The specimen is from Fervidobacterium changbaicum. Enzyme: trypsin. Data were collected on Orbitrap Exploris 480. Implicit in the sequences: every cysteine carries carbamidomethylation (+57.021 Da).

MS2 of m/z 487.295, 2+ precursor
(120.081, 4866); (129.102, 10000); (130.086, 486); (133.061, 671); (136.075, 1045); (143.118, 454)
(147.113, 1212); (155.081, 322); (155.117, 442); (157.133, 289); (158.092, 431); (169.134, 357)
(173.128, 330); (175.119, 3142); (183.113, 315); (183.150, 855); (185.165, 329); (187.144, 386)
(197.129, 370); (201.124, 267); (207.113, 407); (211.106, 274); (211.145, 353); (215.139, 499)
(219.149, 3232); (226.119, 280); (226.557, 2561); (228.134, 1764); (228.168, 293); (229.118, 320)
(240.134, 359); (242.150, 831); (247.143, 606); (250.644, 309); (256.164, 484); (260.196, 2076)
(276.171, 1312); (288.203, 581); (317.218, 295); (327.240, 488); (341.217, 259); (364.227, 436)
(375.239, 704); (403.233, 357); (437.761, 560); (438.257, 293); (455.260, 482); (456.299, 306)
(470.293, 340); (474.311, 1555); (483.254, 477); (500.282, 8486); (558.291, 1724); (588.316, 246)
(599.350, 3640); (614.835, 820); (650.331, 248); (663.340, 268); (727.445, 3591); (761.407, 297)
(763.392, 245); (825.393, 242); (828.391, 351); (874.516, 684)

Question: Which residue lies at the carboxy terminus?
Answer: R, arginine.

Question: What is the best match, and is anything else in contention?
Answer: VFKVPIDR, 0.99

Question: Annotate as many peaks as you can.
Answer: 175.119 [y1] | 403.233 [y3] | 500.282 [y4] | 250.644 [y4++] | 599.350 [y5] | 727.445 [y6] | 364.227 [y6++] | 874.516 [y7] | 437.761 [y7++] | 247.143 [b2] | 375.239 [b3] | 474.311 [b4] | 158.092 [y1-NH3] | 483.254 [y4-NH3] | 456.299 [b4-H2O] | 219.149 [a2] | 169.134 [internal VP-CO] | 183.150 [internal PI-CO] | 197.129 [internal VP] | 201.124 [internal ID-CO] | 211.145 [internal PI] | 229.118 [internal ID] | 276.171 [internal FK] | 120.081 [imm F]

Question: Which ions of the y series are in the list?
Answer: y1, y3, y4, y5, y6 and y7.

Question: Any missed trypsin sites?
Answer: It contains 1, located after K3.